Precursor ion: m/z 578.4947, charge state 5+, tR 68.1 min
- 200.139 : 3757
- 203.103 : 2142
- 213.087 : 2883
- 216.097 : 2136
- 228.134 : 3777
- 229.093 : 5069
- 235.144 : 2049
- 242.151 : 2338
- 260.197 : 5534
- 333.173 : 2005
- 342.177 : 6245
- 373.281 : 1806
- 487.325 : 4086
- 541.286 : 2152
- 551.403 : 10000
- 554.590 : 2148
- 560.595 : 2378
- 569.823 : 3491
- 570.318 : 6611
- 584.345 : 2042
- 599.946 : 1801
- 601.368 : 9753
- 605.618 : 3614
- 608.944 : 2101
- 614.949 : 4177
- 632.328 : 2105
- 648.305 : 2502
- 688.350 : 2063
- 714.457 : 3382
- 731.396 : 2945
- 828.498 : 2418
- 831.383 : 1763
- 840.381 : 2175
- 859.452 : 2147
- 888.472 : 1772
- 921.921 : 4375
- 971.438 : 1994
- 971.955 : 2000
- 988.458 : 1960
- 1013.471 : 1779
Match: ETLEFHHDK[+57.0215]HHQTYVTNLNNLIK, 15%; else ETLEFHHDKH[+57.0215]HQTYVTNLNNLIK, 5%; else ETLEFHHDKHH[+57.0215]QTYVTNLNNLIK, 5%
Neutral mass: 2887.437 Da
Assignments, assuming the first:
- 203.10: a2
- 213.09: b2-H2O
- 260.20: y2
- 342.18: int NLN
- 373.28: y3
- 487.33: y4
- 584.35: y5-NH3
- 601.37: y5
- 714.46: y6
- 828.50: y7
- 840.38: b13-H2O++
- 921.92: b14-H2O++
- 971.44: b15-H2O++
- 971.96: b15-NH3++

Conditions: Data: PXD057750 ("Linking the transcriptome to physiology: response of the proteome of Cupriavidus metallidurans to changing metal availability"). The sample originates from Cupriavidus metallidurans CH34. The sample: medium: Tris-buffered mineral salt medium with sodium gluconate. Protease for the digest: trypsin. Acquired on Orbitrap Exploris 480 with HCD.